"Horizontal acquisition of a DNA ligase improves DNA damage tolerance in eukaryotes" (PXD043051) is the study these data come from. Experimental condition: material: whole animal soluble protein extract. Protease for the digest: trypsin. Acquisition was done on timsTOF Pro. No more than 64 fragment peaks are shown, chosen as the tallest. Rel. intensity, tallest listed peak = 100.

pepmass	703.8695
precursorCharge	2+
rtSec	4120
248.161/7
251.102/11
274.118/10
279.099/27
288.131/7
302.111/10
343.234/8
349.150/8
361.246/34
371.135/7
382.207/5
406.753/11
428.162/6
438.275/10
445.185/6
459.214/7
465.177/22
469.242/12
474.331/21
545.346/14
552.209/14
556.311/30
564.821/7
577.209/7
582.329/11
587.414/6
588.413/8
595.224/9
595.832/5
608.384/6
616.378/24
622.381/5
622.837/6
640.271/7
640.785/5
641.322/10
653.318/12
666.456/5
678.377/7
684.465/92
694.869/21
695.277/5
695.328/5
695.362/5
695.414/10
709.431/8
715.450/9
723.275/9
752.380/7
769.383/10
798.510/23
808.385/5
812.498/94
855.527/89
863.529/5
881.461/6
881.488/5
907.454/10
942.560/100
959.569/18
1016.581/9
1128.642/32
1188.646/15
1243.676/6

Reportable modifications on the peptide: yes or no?
Modifications to report: none.

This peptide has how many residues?
Residues: 12.

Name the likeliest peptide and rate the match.
YDWSGNPLILTK
Certainty: almost certain

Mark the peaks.
248.161 is y2, 251.102 is a2, 274.118 is internal WS, 279.099 is b2, 302.111 is internal DW, 343.234 is y3-H2O, 361.246 is y3, 382.207 is internal GNPL, 438.275 is internal NPLI, 445.185 is internal WSGN, 465.177 is b3, 474.331 is y4, 552.209 is b4, 556.311 is y10-NH3(2+), 564.821 is y10(2+), 587.414 is y5, 666.456 is y6-H2O, 684.465 is y6, 694.869 is precursor-H2O(2+), 695.277 is a6, 695.362 is precursor-NH3(2+), 723.275 is b6, 798.510 is y7, 855.527 is y8, 942.560 is y9, 1128.642 is y10, 1243.676 is y11